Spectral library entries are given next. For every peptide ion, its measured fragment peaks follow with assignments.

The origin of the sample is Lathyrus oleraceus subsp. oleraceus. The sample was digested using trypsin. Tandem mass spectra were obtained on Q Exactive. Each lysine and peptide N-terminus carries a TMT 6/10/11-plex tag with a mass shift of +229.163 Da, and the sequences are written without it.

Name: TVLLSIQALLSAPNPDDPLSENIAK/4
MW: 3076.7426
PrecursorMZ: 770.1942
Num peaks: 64
120.081 24
157.134 23 internal AL-CO
167.081 59
172.108 23 internal QA-CO
173.129 36 internal LS-CO
183.113 46 internal LS-H2O
183.150 77 internal PL-CO
185.128 23 internal AL
200.103 40 internal QA
200.139 23
201.124 60 internal LS
211.144 39 internal PL
212.103 277 internal PN
213.087 60 internal PD
217.082 31 internal SE
230.170 193 whole tag
242.150 93 internal IQ
253.245 267
255.251 247
257.261 151
259.268 105
296.197 32
310.103 34
313.186 37 internal IQA
328.113 259 internal PDD
329.182 36 internal SIQ
331.124 28 internal SEN
331.218 40 b1
367.209 64
376.276 290 y1
407.156 23
419.281 28
424.181 23 internal PNPD
425.166 35 internal PDDP
430.287 142 b2
447.313 840 y2
492.820 73
510.257 22
519.330 25
522.184 41
524.238 26
538.248 29 internal PDDPL
539.210 145 internal PNPDD
541.261 35 internal PLSEN
543.370 329 b3
551.329 25
560.396 154 y3
656.455 401 b4
674.440 165 y4
725.476 828 b5-H2O
743.487 999 b5
803.485 91 y5
838.559 588 b6-H2O
856.571 332 b6
873.602 40
890.512 205 y6
984.631 167 b7
1055.672 676 b8
1100.651 231 y8
1168.754 52 b9
1215.677 33 y9
1427.766 70 y11
1544.499 27
1956.616 29
Confidence in the match: 99%

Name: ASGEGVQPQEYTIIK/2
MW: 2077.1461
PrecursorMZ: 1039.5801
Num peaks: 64
115.087 27
136.076 18 imm Y
173.150 42
186.153 33
198.124 19
226.118 117
229.167 17
230.170 508 whole tag
240.097 21
241.082 19
243.146 20
253.248 999
255.251 687
257.262 299
258.109 37
259.265 193
262.747 22
271.137 17
273.212 62 a1
282.708 17
294.199 17
301.207 152 b1
337.151 32 internal PQE-H2O
343.161 18 internal GEGV
355.161 150 internal PQE
360.193 22
360.245 22 a2
376.150 26
376.275 401 y1
378.979 21
388.239 79 b2
402.198 21
430.192 27
432.144 19
432.447 19
445.261 54 b3
466.193 35
489.361 225 y2
518.224 22 internal PQEY
546.308 105 a4
554.538 20
574.303 167 b4
584.234 28
601.264 54
602.443 78 y3
609.622 22
631.325 412 b5
647.593 24
695.735 23
702.397 250 a6
703.493 72 y4
714.347 31
730.393 319 b6
747.418 66
792.046 27
811.626 27
830.455 90 a7
858.454 465 b7
866.556 57 y5
952.478 27
1220.711 186 y8
1407.153 38
1694.672 41
1831.409 45
Confidence in the match: 99%

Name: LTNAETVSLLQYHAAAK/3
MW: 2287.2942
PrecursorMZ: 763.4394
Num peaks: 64
110.072 528 imm H
136.076 95 imm Y
169.097 33
173.128 64 internal TV-CO
173.150 34
175.119 57
181.108 57 internal HA-CO
186.153 37
201.123 65 internal TV
209.103 139 internal HA
213.087 41
230.170 633 whole tag
242.150 65 internal LQ
253.247 799
255.255 733
257.262 616
259.267 604
262.130 40
270.145 160
273.135 68 internal YH-CO
284.103 36
301.130 154 internal YH
315.259 103 a1
343.254 184 b1
351.178 38 internal HAAA
372.166 57 internal YHA
376.276 376 y1
407.237 36
412.161 34
429.188 40 internal QYH
444.302 91 b2
447.313 418 y2
518.350 758 y3
530.351 33 a3
558.345 216 b3
589.387 999 y4
601.388 63 a4
629.381 331 b4
726.446 594 y5
730.429 79 a5
758.424 809 b5
815.446 58
824.435 31
831.478 63 a6
841.462 512 b6-H2O
859.472 866 b6
889.509 200 y6
912.534 89
930.547 37 a7
940.533 243 b7-H2O
958.540 301 b7
999.557 36
1000.542 49 y7-NH3
1009.549 160
1017.571 106 y7
1027.562 769 b8-H2O
1045.573 647 b8
1130.660 90 y8
1140.644 241 b9-H2O
1158.657 163 b9
1271.742 151 b10
1330.767 32 y10
1399.797 56 b11
1507.827 62
Confidence in the match: 99%